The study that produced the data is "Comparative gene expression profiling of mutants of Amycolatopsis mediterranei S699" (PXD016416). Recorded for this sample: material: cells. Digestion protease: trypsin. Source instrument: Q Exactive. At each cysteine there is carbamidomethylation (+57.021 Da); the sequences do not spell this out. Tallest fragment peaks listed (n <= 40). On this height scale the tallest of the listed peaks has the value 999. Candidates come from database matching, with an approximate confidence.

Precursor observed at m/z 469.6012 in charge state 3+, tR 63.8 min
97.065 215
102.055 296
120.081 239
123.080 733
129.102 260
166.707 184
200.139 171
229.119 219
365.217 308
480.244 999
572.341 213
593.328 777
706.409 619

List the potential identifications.
1. AKLSTAELIDAFK [confident]

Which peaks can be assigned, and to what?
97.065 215 n/a
102.055 296 Imm-E
120.081 239 Imm-F
123.080 733 n/a
129.102 260 y1-H2O
166.707 184 n/a
200.139 171 b2
229.119 219 internal ID
365.217 308 y3
480.244 999 y4
572.341 213 b6
593.328 777 y5
706.409 619 y6

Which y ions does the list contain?
y3, y4, y5 and y6.

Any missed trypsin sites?
1, located after K2.

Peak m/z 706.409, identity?
It is y6 at m/z 706.409: the last 6 residues (LIDAFK), charge 1+.